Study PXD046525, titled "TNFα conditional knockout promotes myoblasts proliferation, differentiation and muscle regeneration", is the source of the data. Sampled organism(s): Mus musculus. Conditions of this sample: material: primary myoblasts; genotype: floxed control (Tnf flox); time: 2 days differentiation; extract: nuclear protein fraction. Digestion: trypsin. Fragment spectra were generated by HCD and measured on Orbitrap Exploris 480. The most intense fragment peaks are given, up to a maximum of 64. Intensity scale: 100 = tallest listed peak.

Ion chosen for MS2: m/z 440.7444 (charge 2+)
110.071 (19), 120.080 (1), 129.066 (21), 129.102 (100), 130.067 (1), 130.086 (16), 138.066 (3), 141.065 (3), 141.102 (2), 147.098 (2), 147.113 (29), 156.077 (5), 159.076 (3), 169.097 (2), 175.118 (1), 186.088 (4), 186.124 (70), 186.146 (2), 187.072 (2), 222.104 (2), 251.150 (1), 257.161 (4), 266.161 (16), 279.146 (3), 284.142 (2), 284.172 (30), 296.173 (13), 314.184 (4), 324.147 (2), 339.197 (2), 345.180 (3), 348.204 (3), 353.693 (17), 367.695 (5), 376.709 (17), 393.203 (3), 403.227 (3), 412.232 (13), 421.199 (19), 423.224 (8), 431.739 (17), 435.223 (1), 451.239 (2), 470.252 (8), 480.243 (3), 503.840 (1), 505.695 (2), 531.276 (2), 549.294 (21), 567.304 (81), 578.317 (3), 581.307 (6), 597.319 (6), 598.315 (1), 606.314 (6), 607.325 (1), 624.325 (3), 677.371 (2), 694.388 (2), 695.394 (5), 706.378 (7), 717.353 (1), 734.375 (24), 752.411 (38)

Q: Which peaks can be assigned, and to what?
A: 147.113 -> y1 | 284.172 -> y2 | 470.252 -> y3 | 567.304 -> y4 | 695.394 -> y5 | 348.204 -> y5++ | 376.709 -> y6++ | 412.232 -> y7++ | 129.066 -> b2 | 186.088 -> b3 | 314.184 -> b4 | 597.319 -> b6 | 734.375 -> b7 | 367.695 -> b7++ | 129.102 -> y1-H2O | 130.086 -> y1-NH3 | 266.161 -> y2-H2O | 549.294 -> y4-H2O | 296.173 -> b4-H2O | 717.353 -> b7-NH3 | 706.378 -> a7 | 431.739 -> prec-H2O++ | 186.124 -> int. GK | 257.161 -> int. AGK | 284.142 -> int. PW | 324.147 -> int. WH | 421.199 -> int. PWH | 110.071 -> imm H

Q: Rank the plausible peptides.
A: GAGKPWHK
Certainty: 99%